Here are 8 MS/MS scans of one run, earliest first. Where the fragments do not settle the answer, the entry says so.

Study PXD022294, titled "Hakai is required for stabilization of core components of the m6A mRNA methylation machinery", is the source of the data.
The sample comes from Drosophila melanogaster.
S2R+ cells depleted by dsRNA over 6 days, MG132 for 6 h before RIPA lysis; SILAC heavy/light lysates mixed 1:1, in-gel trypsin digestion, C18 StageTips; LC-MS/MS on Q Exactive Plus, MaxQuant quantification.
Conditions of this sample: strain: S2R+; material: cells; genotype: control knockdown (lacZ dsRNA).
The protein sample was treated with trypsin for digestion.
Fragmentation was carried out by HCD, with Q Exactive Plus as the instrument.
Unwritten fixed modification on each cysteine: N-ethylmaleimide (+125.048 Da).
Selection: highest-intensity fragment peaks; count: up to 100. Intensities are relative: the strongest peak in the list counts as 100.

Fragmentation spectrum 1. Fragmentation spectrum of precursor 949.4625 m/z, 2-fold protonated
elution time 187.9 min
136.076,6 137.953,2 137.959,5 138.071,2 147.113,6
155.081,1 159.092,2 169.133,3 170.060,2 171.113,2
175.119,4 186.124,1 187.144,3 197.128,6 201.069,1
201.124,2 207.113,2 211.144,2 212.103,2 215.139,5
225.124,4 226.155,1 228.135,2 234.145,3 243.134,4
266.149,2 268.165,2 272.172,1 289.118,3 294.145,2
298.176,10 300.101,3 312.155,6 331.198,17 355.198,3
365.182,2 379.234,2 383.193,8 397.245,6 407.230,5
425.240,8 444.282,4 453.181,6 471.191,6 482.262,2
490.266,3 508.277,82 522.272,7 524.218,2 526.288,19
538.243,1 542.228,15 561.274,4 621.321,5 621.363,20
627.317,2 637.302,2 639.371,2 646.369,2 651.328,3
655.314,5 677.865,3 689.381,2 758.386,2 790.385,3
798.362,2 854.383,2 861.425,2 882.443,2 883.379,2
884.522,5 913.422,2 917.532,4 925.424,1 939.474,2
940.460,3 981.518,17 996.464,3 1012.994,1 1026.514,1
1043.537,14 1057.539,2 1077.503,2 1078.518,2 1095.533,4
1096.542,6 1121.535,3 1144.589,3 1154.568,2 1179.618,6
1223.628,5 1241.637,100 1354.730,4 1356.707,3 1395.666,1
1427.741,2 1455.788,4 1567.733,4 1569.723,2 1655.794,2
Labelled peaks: 331.198 is y3; 981.518 is y9; 542.228 is b4; 298.176 is int LPS; 397.245 is int VLPS; 1096.542 is y10; 453.181 is b3-18; 147.113 is y1; 471.191 is b3; 1179.618 is y11-64; 215.139 is a2; 655.314 is b5; 225.124 is b2-18; 1567.733 is b13; 243.134 is b2; 444.282 is y4; 651.328 is int PM(+15.99)GHVL; 234.145 is y2; 940.460 is precursor-18(2+); 1356.707 is y12; 1427.741 is y13; 482.262 is y9-18(2+); 524.218 is b4-18; 627.317 is a5; 637.302 is b5-18; 1655.794 is y14; 538.243 is int PM(+15.99)GHV
Peptide: (+42.01)-LSCAIFDPM(+15.99)GHVLPSK
How sure: 85%
Could also be: none found

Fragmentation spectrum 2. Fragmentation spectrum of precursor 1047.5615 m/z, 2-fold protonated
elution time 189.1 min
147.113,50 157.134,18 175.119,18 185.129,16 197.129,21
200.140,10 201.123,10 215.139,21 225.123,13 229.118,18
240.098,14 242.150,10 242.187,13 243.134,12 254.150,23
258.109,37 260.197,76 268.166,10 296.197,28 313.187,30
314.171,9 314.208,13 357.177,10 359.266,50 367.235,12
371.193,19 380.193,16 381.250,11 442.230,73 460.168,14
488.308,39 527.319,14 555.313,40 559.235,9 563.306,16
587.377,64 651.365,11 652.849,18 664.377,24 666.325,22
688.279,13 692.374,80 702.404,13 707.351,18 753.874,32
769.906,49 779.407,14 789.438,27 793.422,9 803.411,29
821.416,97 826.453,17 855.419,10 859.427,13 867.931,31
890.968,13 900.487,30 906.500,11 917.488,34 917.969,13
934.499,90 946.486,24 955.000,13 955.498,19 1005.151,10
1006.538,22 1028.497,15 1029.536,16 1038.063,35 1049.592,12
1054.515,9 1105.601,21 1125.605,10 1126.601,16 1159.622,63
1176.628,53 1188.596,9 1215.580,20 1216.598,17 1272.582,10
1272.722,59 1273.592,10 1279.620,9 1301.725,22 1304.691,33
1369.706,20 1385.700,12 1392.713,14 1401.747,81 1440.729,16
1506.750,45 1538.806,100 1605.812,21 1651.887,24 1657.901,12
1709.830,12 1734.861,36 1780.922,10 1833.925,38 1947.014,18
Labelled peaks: 1538.806 is y13; 821.416 is b7; 934.499 is b8; 1401.747 is y12; 692.374 is b6; 260.197 is y2; 442.230 is b4; 587.377 is y5; 1159.622 is y10; 1176.628 is b10; 147.113 is y1; 359.266 is y3; 769.906 is y13(2+); 1506.750 is b13; 555.313 is b5; 488.308 is y4; 1833.925 is b16; 258.109 is int QE; 1734.861 is b15; 1038.063 is precursor-18(2+); 917.488 is y8; 1304.691 is b11; 753.874 is b13(2+); 867.931 is b15(2+); 313.187 is b3; 803.411 is b14(2+); 789.438 is y7; 664.377 is a6; 1651.887 is y14; 946.486 is y16-17(2+); 215.139 is int EL-28; 1605.812 is b14; 955.498 is y16(2+) iso1; 371.193 is int LQE; 157.134 is a2; 652.849 is b11(2+); 229.118 is int VE; 1947.014 is b17; 826.453 is y14(2+); 380.193 is int ELH; 185.129 is b2; 460.168 is int EQSD; 527.319 is a5; 240.098 is int QE-18; 859.427 is b15-17(2+); 225.123 is int EL-18; 702.404 is y6; 890.968 is y15(2+); 242.187 is y2-18; 955.000 is y16(2+); 243.134 is int EL; 906.500 is a8; 201.123 is int VE-28; 1780.922 is y15; 242.150 is int LQ; 793.422 is a7
Peptide: ALQELHELIEQSDVEVLK isolated at M+1
How sure: 99%
Could also be: none found

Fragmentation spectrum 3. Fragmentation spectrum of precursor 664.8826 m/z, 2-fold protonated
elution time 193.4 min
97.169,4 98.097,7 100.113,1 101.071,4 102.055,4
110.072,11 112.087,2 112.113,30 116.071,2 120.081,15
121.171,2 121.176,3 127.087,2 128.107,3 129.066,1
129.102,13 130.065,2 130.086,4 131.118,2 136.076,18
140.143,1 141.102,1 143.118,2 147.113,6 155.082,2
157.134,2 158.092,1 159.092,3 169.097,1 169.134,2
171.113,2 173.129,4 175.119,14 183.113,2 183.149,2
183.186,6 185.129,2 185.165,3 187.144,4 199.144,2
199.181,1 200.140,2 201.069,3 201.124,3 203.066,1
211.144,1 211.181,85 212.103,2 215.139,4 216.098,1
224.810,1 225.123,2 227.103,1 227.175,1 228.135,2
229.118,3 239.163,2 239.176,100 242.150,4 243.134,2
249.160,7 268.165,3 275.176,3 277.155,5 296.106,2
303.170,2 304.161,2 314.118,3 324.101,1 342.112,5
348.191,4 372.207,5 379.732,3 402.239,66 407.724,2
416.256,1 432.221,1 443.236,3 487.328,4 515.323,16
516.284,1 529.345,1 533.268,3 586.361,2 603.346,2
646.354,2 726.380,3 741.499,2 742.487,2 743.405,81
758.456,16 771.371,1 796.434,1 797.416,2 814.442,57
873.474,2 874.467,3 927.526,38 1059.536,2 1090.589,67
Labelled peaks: 239.176 is b2; 211.181 is a2; 743.405 is y6; 1090.589 is y9; 402.239 is b3; 814.442 is y7; 927.526 is y8; 136.076 is imm. Y; 515.323 is b4; 175.119 is y1; 249.160 is int LY-28; 98.097 is a1; 372.207 is y6(2+); 277.155 is int LY; 215.139 is int IT; 187.144 is int IT-28; 348.191 is int YIA; 102.055 is imm. E; 487.328 is a4; 101.071 is imm. Q; 533.268 is y4; 726.380 is y6-17; 157.134 is int IA-28; 183.149 is int PI-28; 407.724 is y7(2+); 646.354 is y5; 112.087 is imm. R-17; 185.129 is int IA; 304.161 is y2; 797.416 is y7-17; 586.361 is b5; 211.144 is int PI; 158.092 is y1-17; 432.221 is y3; 796.434 is y7-18; 141.102 is int AP-28; 169.097 is int AP
Peptide: (+26.02)-VLYIAPITQER
How sure: 85%
Could also be: none found

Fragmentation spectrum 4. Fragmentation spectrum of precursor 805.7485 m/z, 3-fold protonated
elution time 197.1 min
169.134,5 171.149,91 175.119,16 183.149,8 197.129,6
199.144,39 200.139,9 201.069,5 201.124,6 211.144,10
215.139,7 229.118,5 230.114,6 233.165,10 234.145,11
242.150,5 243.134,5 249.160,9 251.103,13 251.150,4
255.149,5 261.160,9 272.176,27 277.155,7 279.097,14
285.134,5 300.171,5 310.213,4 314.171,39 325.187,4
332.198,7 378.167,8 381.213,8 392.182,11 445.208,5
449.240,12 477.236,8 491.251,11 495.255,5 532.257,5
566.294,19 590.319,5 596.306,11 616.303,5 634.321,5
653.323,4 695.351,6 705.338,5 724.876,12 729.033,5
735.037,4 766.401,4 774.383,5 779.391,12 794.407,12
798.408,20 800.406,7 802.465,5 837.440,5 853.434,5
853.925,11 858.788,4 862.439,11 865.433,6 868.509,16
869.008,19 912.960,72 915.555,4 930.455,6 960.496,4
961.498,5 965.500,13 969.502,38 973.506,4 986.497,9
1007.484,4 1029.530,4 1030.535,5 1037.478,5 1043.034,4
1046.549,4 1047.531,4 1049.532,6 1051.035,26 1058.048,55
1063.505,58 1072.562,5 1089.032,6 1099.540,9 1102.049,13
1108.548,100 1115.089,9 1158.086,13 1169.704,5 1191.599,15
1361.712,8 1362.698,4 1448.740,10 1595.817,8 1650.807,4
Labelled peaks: 1108.548 is y20(2+); 171.149 is a2; 912.960 is y17(2+); 1063.505 is y10; 199.144 is b2; 314.171 is b3; 969.502 is y18(2+); 1051.035 is y19(2+); 798.408 is y15(2+); 566.294 is y5; 1191.599 is y11; 279.097 is int DY; 1158.086 is y21(2+); 251.103 is int DY-28; 724.876 is y14(2+); 794.407 is y7; 449.240 is a4; 862.439 is y16(2+); 596.306 is y11(2+); 491.251 is int VDYL; 234.145 is y2; 853.925 is y16-17(2+); 392.182 is int DYL; 1448.740 is y14; 1099.540 is y20-18(2+); 249.160 is int YL-28; 381.213 is y3; 378.167 is int VDY; 477.236 is b4; 1361.712 is y13; 1595.817 is y15; 277.155 is int YL; 215.139 is int LT; 197.129 is int LT-18; 230.114 is int TQ; 201.124 is int DL-28; 495.255 is y4; 532.257 is y10(2+); 853.434 is y16-18(2+); 229.118 is int DL; 590.319 is b5; 960.496 is b18(2+)
Peptide: VVDYLTQFSGIKPGDLDANFSK isolated at M+1
How sure: 99%
Could also be: none found

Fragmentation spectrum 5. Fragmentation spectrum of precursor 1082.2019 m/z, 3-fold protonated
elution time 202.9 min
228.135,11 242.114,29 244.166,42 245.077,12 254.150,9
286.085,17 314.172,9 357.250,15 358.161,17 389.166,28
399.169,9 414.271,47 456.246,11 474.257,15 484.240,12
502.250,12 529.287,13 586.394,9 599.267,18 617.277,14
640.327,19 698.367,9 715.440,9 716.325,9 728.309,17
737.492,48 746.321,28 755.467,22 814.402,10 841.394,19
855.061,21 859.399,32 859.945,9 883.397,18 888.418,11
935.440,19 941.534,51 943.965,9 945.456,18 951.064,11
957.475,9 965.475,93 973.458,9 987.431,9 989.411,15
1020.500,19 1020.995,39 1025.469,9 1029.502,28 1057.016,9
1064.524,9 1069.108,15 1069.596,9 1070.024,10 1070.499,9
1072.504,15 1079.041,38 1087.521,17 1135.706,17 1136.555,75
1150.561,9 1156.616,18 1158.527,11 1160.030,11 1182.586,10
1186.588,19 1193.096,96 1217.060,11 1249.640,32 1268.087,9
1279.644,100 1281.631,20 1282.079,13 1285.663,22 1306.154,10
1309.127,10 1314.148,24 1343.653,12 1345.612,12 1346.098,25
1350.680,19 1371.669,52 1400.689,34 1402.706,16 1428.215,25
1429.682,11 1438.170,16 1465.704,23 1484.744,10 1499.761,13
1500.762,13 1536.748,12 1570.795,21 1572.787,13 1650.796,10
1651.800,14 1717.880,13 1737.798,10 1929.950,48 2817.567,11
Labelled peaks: 1193.096 is y21(2+); 965.475 is y17(2+); 1136.555 is y20(2+); 1371.669 is y24(2+); 941.534 is y8; 1929.950 is y17; 244.166 is y2; 1020.995 is y18-17(2+); 1079.041 is y19(2+); 1400.689 is y12; 859.399 is b8; 1249.640 is y22(2+); 242.114 is b3-18; 389.166 is b4; 746.321 is b7; 1029.502 is y18(2+); 1428.215 is y25(2+); 1314.148 is y23(2+); 1285.663 is y11; 1570.795 is y14; 1020.500 is y18-18(2+); 1186.588 is b11; 841.394 is b8-18; 599.267 is b6-18; 1156.616 is y10; 1087.521 is b10; 358.161 is int ELD; 728.309 is b7-18; 474.257 is a5; 357.250 is y3; 617.277 is b6; 1500.762 is y13 iso1; 1717.880 is y15; 1499.761 is y13; 245.077 is int DE; 502.250 is b5; 484.240 is b5-18; 228.135 is int VQ; 456.246 is int LDVQ; 1070.024 is y19-18(2+); 314.172 is int AEL; 586.394 is y5; 715.440 is y6; 1069.596 is y9
Peptide: TSAELDELLDVQPDFAVDESQPEETKLPK isolated at M+1
How sure: 99%
Could also be: none found

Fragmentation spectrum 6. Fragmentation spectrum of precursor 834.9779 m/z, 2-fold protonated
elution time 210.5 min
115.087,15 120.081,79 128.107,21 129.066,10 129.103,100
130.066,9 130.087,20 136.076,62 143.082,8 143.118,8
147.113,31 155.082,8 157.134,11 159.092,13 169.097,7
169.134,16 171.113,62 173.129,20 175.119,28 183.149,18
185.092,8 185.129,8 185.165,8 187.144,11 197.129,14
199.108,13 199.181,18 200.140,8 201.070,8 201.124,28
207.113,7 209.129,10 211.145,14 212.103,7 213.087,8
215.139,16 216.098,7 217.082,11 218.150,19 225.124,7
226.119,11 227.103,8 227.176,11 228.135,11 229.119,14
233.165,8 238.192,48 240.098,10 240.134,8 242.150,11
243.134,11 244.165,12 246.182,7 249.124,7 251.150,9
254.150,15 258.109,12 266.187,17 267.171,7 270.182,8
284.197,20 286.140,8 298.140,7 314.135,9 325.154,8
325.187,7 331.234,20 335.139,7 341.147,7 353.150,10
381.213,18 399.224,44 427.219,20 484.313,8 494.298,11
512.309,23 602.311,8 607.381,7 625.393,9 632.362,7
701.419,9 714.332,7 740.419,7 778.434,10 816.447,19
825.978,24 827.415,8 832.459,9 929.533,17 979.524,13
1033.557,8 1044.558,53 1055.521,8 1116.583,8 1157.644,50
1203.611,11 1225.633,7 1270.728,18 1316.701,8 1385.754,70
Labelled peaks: 129.103 is y1-18; 1385.754 is y12; 1044.558 is y9; 1157.644 is y10; 399.224 is b3; 147.113 is y1; 201.124 is y2-17; 825.978 is precursor-18(2+); 512.309 is b4; 128.107 is a1; 130.087 is y1-17; 284.197 is b2; 331.234 is y3; 218.150 is y2; 816.447 is y7; 1270.728 is y11; 381.213 is b3-18; 929.533 is y8; 266.187 is b2-18; 494.298 is b4-18; 625.393 is b5; 701.419 is y6; 484.313 is a4; 200.140 is y2-18; 740.419 is b6; 267.171 is b2-17; 1225.633 is b10; 607.381 is b5-18
Peptide: (+42.01)-IKDIIDLDEQILAK
How sure: 75%
Could also be: IK(+42.01)DIIDLDEQILAK, 10%

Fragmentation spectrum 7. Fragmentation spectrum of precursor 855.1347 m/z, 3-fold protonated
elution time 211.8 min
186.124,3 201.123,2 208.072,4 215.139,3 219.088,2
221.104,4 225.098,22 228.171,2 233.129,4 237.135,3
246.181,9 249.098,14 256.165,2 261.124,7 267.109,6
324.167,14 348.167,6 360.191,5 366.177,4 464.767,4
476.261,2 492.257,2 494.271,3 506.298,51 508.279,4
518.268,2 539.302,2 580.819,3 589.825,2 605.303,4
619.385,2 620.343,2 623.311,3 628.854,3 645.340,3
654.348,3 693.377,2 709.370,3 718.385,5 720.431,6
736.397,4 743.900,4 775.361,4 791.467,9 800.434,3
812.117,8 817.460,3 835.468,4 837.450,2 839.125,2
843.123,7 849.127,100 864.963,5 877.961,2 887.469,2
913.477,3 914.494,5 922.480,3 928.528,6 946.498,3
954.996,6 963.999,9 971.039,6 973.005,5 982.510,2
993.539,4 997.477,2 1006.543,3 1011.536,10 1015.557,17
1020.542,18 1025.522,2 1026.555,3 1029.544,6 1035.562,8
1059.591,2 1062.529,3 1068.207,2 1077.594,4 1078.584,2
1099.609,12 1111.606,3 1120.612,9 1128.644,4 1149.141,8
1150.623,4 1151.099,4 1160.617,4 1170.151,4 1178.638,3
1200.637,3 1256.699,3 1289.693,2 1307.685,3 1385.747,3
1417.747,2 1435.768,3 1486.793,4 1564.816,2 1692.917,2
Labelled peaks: 849.127 is precursor-18(3+); 506.298 is y4; 225.098 is int SH; 1020.542 is b18-18(2+); 1015.557 is y9; 249.098 is b2-18; 1099.609 is y19(2+); 963.999 is b17-18(2+); 791.467 is y7; 246.181 is y2; 1035.562 is y18(2+); 1149.141 is y20(2+); 812.117 is y21(3+); 261.124 is int PY; 971.039 is y17(2+); 267.109 is b2; 1029.544 is b18(2+); 928.528 is y8; 348.167 is b3-18; 720.431 is y6; 914.494 is y16(2+); 360.191 is b6-17(2+); 973.005 is b17(2+); 864.963 is y15(2+); 835.468 is b7; 1128.644 is y10; 743.900 is y13(2+); 464.767 is y8(2+); 605.303 is b5-18; 366.177 is b3; 736.397 is b6; 1151.099 is b20-17(2+); 1077.594 is b9; 508.279 is y9(2+); 1486.793 is y13; 233.129 is int PY-28; 913.477 is b16-18(2+); 623.311 is b5; 946.498 is b8-18; 1385.747 is y12; 817.460 is b7-18; 922.480 is b16(2+); 645.340 is b11-18(2+); 709.370 is b12-18(2+); 1256.699 is y11; 800.434 is y14(2+); 580.819 is b10-18(2+); 215.139 is int LT; 494.271 is b4; 1111.606 is y10-17; 1200.637 is b21-17(2+); 628.854 is y11(2+); 654.348 is b11(2+); 1026.555 is y18-18(2+); 237.135 is int HV; 1178.638 is b10; 1307.685 is b11; 877.961 is b15-18(2+); 619.385 is y5; 1059.591 is b9-18; 693.377 is y12(2+); 589.825 is b10(2+); 476.261 is b4-18; 201.123 is int IS; 539.302 is b9(2+); 228.171 is y2-18; 620.343 is y11-17(2+); 1417.747 is b12-18
Peptide: (+42.01)-SHVKEIVELTEQISHATIPYVK
How sure: 90%
Could also be: none found

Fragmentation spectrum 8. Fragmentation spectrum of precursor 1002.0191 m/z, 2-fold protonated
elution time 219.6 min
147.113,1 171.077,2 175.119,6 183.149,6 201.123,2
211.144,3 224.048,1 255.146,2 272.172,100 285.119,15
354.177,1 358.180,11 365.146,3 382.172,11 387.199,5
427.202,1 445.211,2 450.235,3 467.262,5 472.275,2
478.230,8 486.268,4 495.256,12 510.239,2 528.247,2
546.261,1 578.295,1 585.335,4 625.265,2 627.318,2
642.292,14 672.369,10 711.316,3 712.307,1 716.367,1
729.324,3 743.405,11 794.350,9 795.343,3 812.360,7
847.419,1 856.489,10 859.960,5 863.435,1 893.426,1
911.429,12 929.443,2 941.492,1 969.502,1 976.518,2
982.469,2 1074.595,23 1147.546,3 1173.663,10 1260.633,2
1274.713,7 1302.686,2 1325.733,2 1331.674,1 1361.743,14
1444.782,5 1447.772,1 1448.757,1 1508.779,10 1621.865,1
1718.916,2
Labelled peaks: 272.172 is y2; 1074.595 is y10; 285.119 is b3; 642.292 is b6; 1361.743 is y13; 911.429 is b9-18; 495.256 is b5; 358.180 is int PIM(+15.99); 743.405 is y7; 382.172 is b4; 1508.779 is y14; 1173.663 is y11; 856.489 is y8; 672.369 is y6; 478.230 is b5-17; 1274.713 is y12; 812.360 is b8-18; 175.119 is y1; 183.149 is int PI-28; 467.262 is a5; 387.199 is y3; 859.960 is y16(2+); 1444.782 is y14-64; 585.335 is y5; 486.268 is y4; 365.146 is b4-17; 729.324 is b7; 211.144 is int PI; 1147.546 is b11; 711.316 is b7-18; 171.077 is b2; 445.211 is int PIM(+15.99)S; 982.469 is b10-18; 625.265 is b6-17; 255.146 is y2-17; 1718.916 is y16; 1260.633 is b12; 201.123 is int TV; 929.443 is b9; 1331.674 is b13; 1621.865 is y15; 354.177 is a4; 578.295 is b6-64; 546.261 is int PIM(+15.99)ST
Peptide: (+26.02)-SGNPIM(+15.99)STVAFLASVVDPR
How sure: 55%
Could also be: none found